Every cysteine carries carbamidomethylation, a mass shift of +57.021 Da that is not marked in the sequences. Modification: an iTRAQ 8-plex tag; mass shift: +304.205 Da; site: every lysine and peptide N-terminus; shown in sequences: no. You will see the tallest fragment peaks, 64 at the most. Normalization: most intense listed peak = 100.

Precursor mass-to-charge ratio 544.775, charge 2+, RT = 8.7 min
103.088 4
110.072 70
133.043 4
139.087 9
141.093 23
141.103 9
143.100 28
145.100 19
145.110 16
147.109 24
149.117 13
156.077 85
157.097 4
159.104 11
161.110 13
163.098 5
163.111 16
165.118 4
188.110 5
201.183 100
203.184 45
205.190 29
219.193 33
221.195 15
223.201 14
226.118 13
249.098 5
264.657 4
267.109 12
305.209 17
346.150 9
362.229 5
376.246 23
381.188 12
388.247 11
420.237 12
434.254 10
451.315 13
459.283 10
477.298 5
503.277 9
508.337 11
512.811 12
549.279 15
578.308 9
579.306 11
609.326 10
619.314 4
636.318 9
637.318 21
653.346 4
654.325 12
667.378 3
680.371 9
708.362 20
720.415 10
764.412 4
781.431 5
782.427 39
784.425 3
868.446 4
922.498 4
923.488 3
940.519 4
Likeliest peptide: ATCAPQH
Est. probability: 90%
PTMs: only the fixed ones
Formula: C38[13C]7H73N14[15N]O14S
Explained intensity: 29%
Backbone bonds with an ion: 5 of 6
Protein match: Filamin-A (FLNA, P21333)
Protein positions: 2541-2547
Organism: Homo sapiens
Neutral mass: 1087.535 Da
Peptide ends: one end was not made by the enzyme
Order not fixed by the main ion series: P5-Q6
Peak identities:
103.088 4 ?
110.072 70 imm H
133.043 4 imm C(cam)
139.087 9 ?
141.093 23 ?
141.103 9 ?
143.100 28 ?
145.100 19 ?
145.110 16 ?
147.109 24 ?
149.117 13 ?
156.077 85 y1
157.097 4 ?
159.104 11 ?
161.110 13 ?
163.098 5 ?
163.111 16 ?
165.118 4 ?
188.110 5 ?
201.183 100 ?
203.184 45 ?
205.190 29 ?
219.193 33 ?
221.195 15 ?
223.201 14 ?
226.118 13 ?
249.098 5 ?
264.657 4 ?
267.109 12 y2-NH3
305.209 17 ?
346.150 9 ?
362.229 5 ?
376.246 23 b1
381.188 12 y3
388.247 11 ?
420.237 12 ?
434.254 10 ?
451.315 13 ?
459.283 10 b2-H2O
477.298 5 b2
503.277 9 ?
508.337 11 ?
512.811 12 ?
549.279 15 ?
578.308 9 ?
579.306 11 ?
609.326 10 a3
619.314 4 b3-H2O
636.318 9 ?
637.318 21 b3
653.346 4 ?
654.325 12 ?
667.378 3 ?
680.371 9 a4
708.362 20 b4
720.415 10 ?
764.412 4 ?
781.431 5 ?
782.427 39 ?
784.425 3 ?
868.446 4 ?
922.498 4 ?
923.488 3 ?
940.519 4 ?

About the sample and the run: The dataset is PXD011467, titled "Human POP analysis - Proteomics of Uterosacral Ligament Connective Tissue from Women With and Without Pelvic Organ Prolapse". The sample was sourced from Homo sapiens. The sample: material: uterosacral ligament connective tissue. Cleaved with trypsin. The instrument used was Q Exactive.